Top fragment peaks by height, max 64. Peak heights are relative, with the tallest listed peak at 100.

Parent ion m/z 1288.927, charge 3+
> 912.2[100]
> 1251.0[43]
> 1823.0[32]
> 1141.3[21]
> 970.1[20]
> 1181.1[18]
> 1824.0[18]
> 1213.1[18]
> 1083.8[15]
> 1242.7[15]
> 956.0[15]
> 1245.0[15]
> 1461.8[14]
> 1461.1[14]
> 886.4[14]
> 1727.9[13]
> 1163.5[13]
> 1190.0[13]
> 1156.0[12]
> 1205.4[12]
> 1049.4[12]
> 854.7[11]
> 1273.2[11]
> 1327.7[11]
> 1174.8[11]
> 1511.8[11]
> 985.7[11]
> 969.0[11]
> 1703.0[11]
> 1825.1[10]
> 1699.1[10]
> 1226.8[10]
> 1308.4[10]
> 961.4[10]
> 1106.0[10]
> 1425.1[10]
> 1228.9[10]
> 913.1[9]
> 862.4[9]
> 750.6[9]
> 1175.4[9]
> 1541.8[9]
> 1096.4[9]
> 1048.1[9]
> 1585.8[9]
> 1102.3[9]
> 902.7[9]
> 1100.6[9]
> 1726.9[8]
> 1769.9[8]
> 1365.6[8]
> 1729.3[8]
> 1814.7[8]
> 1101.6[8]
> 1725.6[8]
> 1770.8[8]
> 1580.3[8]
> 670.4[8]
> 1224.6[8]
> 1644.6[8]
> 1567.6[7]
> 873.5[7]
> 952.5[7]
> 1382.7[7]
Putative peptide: DLDENEVERPEEENASANPPSGIEEEAAENGVAKPK with an M+1 precursor
Confidence: 80%
Other candidates: DLDENEVERPEEEN[+0.9840]ASANPPSGIEEEAAENGVAKPK (prob. 5%); something else (prob. 15%)
Either deamidation, or the instrument picked a heavier isotope.
Source protein: Pre-mRNA 3'-end-processing factor FIP1 (Fip1l1, Q9D824) | Residues: 41-76 | Organism: Mus musculus | Measured neutral mass: 3863.759 Da (M+1 peak)
Assigned peaks, taking the likeliest candidate:
> 912.2[100] y18++
> 1251.0[43] ?
> 1823.0[32] y18
> 1141.3[21] ?
> 970.1[20] ?
> 1181.1[18] ?
> 1824.0[18] y18 13C
> 1213.1[18] ?
> 1083.8[15] y22++
> 1242.7[15] y12
> 956.0[15] ?
> 1245.0[15] ?
> 1461.8[14] ?
> 1461.1[14] y28++
> 886.4[14] ?
> 1727.9[13] ?
> 1163.5[13] ?
> 1190.0[13] ?
> 1156.0[12] ?
> 1205.4[12] y24++
> 1049.4[12] ?
> 854.7[11] ?
> 1273.2[11] ?
> 1327.7[11] ?
> 1174.8[11] ?
> 1511.8[11] b28++
> 985.7[11] ?
> 969.0[11] y19++
> 1703.0[11] ?
> 1825.1[10] ?
> 1699.1[10] ?
> 1226.8[10] ?
> 1308.4[10] ?
> 961.4[10] ?
> 1106.0[10] ?
> 1425.1[10] ?
> 1228.9[10] ?
> 913.1[9] ?
> 862.4[9] ?
> 750.6[9] ?
> 1175.4[9] ?
> 1541.8[9] y15
> 1096.4[9] ?
> 1048.1[9] y21++
> 1585.8[9] ?
> 1102.3[9] ?
> 902.7[9] ?
> 1100.6[9] b9
> 1726.9[8] ?
> 1769.9[8] b15
> 1365.6[8] ?
> 1729.3[8] ?
> 1814.7[8] ?
> 1101.6[8] ?
> 1725.6[8] y17
> 1770.8[8] b15 13C
> 1580.3[8] ?
> 670.4[8] y20+++
> 1224.6[8] y12-H2O
> 1644.6[8] ?
> 1567.6[7] ?
> 873.5[7] ?
> 952.5[7] ?
> 1382.7[7] y27++

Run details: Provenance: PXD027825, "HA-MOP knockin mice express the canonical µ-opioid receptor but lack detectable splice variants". Species of origin: Mus musculus. HA-tagged mu-opioid receptor (HA-MOP) knock-in mice were used to immunoisolate the receptor from brain, to map agonist-induced phosphorylation and to look for peptides of proposed C-terminal splice variants. Mice received saline, morphine, fentanyl or etonitazene, and the HA-MOP gel band of each brain immunoprecipitate was analysed by repeated nanoLC-MS/MS injections. Sample details: material: brain HA immunoprecipitate, HA-MOP gel band; genotype: HA-MOP knock-in (HA-tagged Oprm1); treatment: morphine; dose: 30 mg/kg i.p; time: 30 min; extract: anti-HA immunoprecipitation, in-gel tryptic digest. Proteins were subjected to digestion with trypsin. Precursors were fragmented using CID; instrument: LTQ Orbitrap Velos. Fragment m/z values are accurate only to about 0.5.